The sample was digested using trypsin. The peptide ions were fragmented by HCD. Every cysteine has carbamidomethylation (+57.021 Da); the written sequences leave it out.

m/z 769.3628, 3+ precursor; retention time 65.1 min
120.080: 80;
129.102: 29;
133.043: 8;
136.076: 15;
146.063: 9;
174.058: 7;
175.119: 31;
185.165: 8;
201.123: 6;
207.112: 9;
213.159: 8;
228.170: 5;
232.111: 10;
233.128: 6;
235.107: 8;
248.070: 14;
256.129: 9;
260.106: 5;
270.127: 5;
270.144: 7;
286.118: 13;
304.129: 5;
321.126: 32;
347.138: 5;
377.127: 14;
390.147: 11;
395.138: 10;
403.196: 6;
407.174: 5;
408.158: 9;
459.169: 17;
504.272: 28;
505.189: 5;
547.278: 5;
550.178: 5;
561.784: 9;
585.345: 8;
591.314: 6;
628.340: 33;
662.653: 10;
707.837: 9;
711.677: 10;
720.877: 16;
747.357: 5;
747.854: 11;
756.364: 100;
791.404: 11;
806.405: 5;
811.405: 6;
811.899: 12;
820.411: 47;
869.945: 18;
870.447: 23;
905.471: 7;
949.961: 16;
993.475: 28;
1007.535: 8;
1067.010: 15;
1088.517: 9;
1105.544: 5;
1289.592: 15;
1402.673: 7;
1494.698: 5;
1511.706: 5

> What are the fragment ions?
imm. F = 120.080, imm. C(cam) = 133.043, imm. Y = 136.076, a1 = 146.063, b1 = 174.058, y1 = 175.119, int FS-CO = 207.112, int VK = 228.170, int CV-CO = 232.111, int FS = 235.107, int SC = 248.070, int CV = 260.106, b2 = 321.126, int SCV = 347.138, int FSC-H2O = 377.127, b3-H2O = 390.147, int FSC = 395.138, b3 = 408.158, y8++ = 504.272, int PYED = 505.189, b4-H2O = 550.178, y9++ = 561.784, y5-NH3 = 585.345, y16+++ = 662.653, y11++ = 707.837, y17+++ = 711.677, y12-H2O++ = 747.357, y12-NH3++ = 747.854, y12++ = 756.364, y13-H2O++ = 811.405, y13-NH3++ = 811.899, y13++ = 820.411, y14++ = 869.945, y14++ iso1 = 870.447, y15++ = 949.961, y16++ = 993.475, y8 = 1007.535, y17++ = 1067.010, y9-NH3 = 1105.544, y12-NH3 = 1494.698

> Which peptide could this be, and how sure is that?
(+42.01)-MFSCVKPYEDQNYSALRR
Conf.: very strong, 99%
Lower-ranked matches: none